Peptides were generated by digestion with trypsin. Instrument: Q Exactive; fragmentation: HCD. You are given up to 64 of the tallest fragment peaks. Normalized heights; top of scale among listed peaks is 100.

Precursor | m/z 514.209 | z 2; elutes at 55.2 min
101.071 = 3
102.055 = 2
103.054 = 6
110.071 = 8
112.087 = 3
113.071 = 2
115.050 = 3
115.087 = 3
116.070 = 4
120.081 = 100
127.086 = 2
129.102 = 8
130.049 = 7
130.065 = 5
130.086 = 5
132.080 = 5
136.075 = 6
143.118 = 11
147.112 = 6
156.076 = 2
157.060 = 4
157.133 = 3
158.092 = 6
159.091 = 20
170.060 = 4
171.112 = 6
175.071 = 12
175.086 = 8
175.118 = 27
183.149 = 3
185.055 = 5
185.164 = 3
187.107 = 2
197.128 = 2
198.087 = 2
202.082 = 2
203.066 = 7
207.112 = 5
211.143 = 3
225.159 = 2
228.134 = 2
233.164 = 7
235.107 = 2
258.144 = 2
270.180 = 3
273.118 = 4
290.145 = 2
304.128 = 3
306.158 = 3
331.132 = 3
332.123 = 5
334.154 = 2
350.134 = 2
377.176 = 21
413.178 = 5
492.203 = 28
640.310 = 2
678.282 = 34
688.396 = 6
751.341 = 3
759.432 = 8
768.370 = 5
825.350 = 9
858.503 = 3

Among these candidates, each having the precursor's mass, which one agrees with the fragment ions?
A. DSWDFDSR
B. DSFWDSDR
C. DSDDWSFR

The answer is DSFWDSDR, option B.

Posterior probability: 0.99
Ion assignments:
- 112.09: Imm-R-NH3
- 120.08: Imm-F
- 158.09: y1-NH3+
- 159.09: Imm-W
- 175.07: a2+
- 175.12: y1+
- 185.06: b2-H2O+
- 203.07: b2+
- 207.11: int. SF-CO
- 235.11: int. SF
- 273.12: y2-NH3+
- 290.15: y2+
- 306.16: int. FW-CO
- 331.13: y5-NH3++
- 332.12: b3-H2O+
- 334.15: int. FW
- 350.13: b3+
- 377.18: y3+
- 413.18: y6++
- 492.20: y4+
- 678.28: y5+
- 825.35: y6+